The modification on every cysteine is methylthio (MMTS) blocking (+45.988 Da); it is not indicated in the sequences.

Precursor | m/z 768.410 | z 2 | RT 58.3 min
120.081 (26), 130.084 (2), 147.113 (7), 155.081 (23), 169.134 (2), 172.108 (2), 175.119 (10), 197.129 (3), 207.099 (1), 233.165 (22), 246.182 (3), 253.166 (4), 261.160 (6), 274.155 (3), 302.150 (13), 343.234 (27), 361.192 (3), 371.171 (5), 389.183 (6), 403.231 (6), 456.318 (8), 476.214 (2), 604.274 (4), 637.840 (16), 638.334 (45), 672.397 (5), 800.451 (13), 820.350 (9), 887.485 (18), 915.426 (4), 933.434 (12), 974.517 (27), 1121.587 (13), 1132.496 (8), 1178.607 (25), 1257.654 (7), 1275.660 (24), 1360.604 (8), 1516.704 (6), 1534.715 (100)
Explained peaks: 120.081 (imm. F), 130.084 (y1-17), 147.113 (y1), 155.081 (internal PG), 169.134 (internal PV-28), 197.129 (internal PV), 233.165 (a2), 246.182 (y2), 261.160 (b2), 302.150 (internal PGF), 343.234 (y3), 389.183 (internal PGFS), 456.318 (y4), 476.214 (internal PGFSS), 638.334 (y13^2), 672.397 (y6), 800.451 (y8), 887.485 (y9), 974.517 (y10), 1121.587 (y11), 1178.607 (y12), 1257.654 (y13-18), 1275.660 (y13)
Candidates:
  FLPGFSSGASQ[+0.9840]LPVK, 98%
Molecular formula: C72H110N16O21; Theoretical neutral mass: 1534.8031 Da; Neutral mass: 1534.805 Da; Order not fixed by the main ion series: F1-L2, G8-A9, S10-Q11

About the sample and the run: The sample was sourced from Acipenser baerii. Protein digestion was performed with trypsin. Instrument for these spectra: Orbitrap Exploris 480.